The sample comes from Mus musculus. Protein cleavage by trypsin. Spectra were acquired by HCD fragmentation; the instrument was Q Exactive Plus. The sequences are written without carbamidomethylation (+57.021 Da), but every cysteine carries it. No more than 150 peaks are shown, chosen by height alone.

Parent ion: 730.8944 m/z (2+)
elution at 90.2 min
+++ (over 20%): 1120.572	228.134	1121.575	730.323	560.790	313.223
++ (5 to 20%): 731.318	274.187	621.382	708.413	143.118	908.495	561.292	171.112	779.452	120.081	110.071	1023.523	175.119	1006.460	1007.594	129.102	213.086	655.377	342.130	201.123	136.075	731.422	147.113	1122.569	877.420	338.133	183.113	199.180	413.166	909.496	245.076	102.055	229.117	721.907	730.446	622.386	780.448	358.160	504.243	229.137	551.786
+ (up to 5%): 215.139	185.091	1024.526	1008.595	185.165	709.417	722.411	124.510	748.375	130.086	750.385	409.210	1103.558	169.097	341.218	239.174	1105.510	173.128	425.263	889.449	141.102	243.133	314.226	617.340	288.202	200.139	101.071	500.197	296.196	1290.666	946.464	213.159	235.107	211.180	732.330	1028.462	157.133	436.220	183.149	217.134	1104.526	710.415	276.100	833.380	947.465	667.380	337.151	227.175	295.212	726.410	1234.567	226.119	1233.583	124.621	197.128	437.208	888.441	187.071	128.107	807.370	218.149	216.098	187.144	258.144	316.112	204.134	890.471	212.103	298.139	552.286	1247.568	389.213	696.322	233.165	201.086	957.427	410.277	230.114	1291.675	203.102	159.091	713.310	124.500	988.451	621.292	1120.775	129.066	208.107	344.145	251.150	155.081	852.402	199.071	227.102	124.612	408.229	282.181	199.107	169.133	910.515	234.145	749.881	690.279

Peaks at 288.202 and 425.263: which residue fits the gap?
The spacing of 137.061 matches histidine (H), whose residue mass is 137.059.

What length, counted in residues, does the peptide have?
14 residues.

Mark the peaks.
175.119 (y1), 288.202 (y2), 425.263 (y3), 621.382 (y5), 708.413 (y6), 779.452 (y7), 908.495 (y8), 1023.523 (y9), 1120.572 (y10), 560.790 (y10++), 1290.666 (y12), 171.112 (b2), 228.134 (b3), 341.218 (b4), 551.786 (y10-H2O++), 143.118 (a2), 200.139 (a3), 313.223 (a4), 169.133 (internal-PV-CO), 185.091 (internal-SP), 197.128 (internal-PV), 201.086 (internal-EA), 213.086 (internal-PD), 245.076 (internal-DE), 251.150 (internal-HL), 316.112 (internal-DEA), 342.130 (internal-PDE), 413.166 (internal-PDEA), 500.197 (internal-PDEAS), 102.055 (imm E), 110.071 (imm H), 229.137 (b3 M+1), 314.226 (a4 M+1), 552.286 (y10-H2O++ M+1), 561.292 (y10++ M+1), 622.386 (y5 M+1), 709.417 (y6 M+1), 710.415 (y6 M+2), 780.448 (y7 M+1), 909.496 (y8 M+1), 1024.526 (y9 M+1), 1121.575 (y10 M+1), 1122.569 (y10 M+2), 1291.675 (y12 M+1)

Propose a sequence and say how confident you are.
GLGLPDEASPVHLR (confident)
Apparently also in the isolation window: IDEVEEMLTNNR [z=2] - 229.117 (b2), 358.160 (b3), 617.340 (y5), 748.375 (y6), 877.420 (y7), 1006.460 (y8), 1234.567 (y10)